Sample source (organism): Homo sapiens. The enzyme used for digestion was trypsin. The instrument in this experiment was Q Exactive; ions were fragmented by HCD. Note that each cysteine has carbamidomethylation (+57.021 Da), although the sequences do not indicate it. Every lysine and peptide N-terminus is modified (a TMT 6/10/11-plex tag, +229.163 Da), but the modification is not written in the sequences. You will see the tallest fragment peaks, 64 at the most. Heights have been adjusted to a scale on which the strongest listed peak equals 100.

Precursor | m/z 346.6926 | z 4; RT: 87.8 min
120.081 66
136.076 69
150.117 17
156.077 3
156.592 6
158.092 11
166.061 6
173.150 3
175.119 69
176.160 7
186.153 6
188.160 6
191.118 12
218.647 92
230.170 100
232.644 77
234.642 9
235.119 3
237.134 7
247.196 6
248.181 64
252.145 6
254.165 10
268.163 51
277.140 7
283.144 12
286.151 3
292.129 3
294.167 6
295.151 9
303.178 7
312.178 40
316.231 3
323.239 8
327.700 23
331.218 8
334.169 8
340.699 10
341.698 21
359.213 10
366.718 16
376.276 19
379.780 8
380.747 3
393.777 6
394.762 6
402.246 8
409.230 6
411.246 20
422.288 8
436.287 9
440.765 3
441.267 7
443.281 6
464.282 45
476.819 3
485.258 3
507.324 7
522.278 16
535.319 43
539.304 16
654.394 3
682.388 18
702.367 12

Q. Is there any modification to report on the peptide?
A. Negative.

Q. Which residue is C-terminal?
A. Arginine (R).

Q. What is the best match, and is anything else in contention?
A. PHAFYQVHR (confidence 99%)

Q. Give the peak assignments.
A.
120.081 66 immonium F
136.076 69 immonium Y
150.117 17 unknown
156.077 3 unknown
156.592 6 y2++
158.092 11 y1-NH3+
166.061 6 unknown
173.150 3 unknown
175.119 69 y1+
176.160 7 unknown
186.153 6 unknown
188.160 6 unknown
191.118 12 unknown
218.647 92 unknown
230.170 100 whole tag
232.644 77 b2++
234.642 9 unknown
235.119 3 unknown
237.134 7 int. VH
247.196 6 unknown
248.181 64 unknown
252.145 6 unknown
254.165 10 unknown
268.163 51 b3++
277.140 7 unknown
283.144 12 unknown
286.151 3 unknown
292.129 3 int. YQ
294.167 6 y2-H2O+
295.151 9 y2-NH3+
303.178 7 unknown
312.178 40 y2+
316.231 3 unknown
323.239 8 unknown
327.700 23 unknown
331.218 8 unknown
334.169 8 unknown
340.699 10 unknown
341.698 21 b4++
359.213 10 unknown
366.718 16 unknown
376.276 19 unknown
379.780 8 unknown
380.747 3 unknown
393.777 6 unknown
394.762 6 unknown
402.246 8 unknown
409.230 6 unknown
411.246 20 y3+
422.288 8 unknown
436.287 9 a2+
440.765 3 unknown
441.267 7 unknown
443.281 6 unknown
464.282 45 b2+
476.819 3 unknown
485.258 3 unknown
507.324 7 a3+
522.278 16 y4-NH3+
535.319 43 b3+
539.304 16 y4+
654.394 3 a4+
682.388 18 b4+
702.367 12 y5+

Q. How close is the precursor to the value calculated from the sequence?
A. The calculated m/z comes out at 346.6925, for an error of +0.2 ppm.

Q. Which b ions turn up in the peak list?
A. b2, b3 and b4.

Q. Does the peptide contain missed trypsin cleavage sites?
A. Missed sites: 0.